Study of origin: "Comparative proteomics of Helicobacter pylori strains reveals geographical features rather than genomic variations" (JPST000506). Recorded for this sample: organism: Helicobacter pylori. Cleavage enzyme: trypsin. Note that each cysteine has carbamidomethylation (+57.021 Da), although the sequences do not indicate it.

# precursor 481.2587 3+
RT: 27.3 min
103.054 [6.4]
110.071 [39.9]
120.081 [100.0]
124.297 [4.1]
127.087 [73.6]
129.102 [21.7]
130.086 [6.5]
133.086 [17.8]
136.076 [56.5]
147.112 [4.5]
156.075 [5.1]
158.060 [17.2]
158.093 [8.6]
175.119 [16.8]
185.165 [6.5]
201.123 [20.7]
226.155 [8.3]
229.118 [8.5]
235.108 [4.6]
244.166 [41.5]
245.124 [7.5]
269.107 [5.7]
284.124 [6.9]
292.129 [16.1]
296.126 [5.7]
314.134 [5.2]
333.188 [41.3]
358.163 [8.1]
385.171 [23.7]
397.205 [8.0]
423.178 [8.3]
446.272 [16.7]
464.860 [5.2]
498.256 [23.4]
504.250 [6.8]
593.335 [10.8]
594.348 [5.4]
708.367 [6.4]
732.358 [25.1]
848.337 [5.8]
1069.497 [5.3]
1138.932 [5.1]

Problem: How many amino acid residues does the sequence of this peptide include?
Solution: 13 residues in total.

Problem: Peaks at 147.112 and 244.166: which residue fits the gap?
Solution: Gap 97.054: proline (P), residue mass 97.053.

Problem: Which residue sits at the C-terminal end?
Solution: The residue is lysine (K).

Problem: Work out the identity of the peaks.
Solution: 147.112 y1 +K; 244.166 y2 +P; 504.250 y4 +EM; 732.358 y6 +DI; 314.134 b3 +TPD; 385.171 b4 +A; 498.256 b5 +I; 129.102 y1-H2O; 130.086 y1-NH3; 226.155 y2-H2O; 296.126 b3-H2O; 284.124 internal PDA; 358.163 internal DIE; 397.205 internal PDAI

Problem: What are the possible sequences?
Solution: TPDAILVDIEMPK - 99%